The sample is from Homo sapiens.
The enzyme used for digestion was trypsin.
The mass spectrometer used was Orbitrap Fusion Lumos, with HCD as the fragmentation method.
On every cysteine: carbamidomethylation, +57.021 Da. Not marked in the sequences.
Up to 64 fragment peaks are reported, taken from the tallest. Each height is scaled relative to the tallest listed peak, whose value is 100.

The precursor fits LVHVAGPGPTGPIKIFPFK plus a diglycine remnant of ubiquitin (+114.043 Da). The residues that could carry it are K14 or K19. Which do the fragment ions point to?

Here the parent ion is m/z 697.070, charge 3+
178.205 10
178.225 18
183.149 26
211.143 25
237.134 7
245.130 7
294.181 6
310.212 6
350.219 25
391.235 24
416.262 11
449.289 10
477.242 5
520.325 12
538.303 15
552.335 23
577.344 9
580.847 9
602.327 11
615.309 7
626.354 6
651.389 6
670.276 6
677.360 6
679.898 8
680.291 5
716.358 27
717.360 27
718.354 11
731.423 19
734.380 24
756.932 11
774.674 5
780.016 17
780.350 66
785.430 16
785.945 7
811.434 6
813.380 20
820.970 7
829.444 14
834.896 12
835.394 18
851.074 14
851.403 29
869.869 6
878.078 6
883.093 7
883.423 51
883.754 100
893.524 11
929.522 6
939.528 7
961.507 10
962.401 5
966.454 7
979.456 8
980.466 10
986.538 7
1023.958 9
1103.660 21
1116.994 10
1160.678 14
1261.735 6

The modification lies on K14, hence LVHVAGPGPTGPIK[GG]IFPFK. The modification must be on K14, not on K19, to fit y(3) at 391.235, y(4) at 538.303 and y(5) at 651.389.

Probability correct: 99%
Fragment ions: y(2) (294.18) | b(3) (350.22) | y(3) (391.24) | b(4) (449.29) | b(5) (520.33) | y(4) (538.30) | y(8)^2 (552.34) | b(6) (577.34) | y(9)^2 (580.85) | y(17)^3 (626.35) | y(5) (651.39) | y(11)^2 (679.90) | b(8) (731.42) | y(13)^2 (756.93) | y(15)^2 (820.97) | y(6) (893.52) | b(10) (929.52) | b(11) (986.54) | y(8) (1103.66) | y(9) (1160.68) | y(10) (1261.74)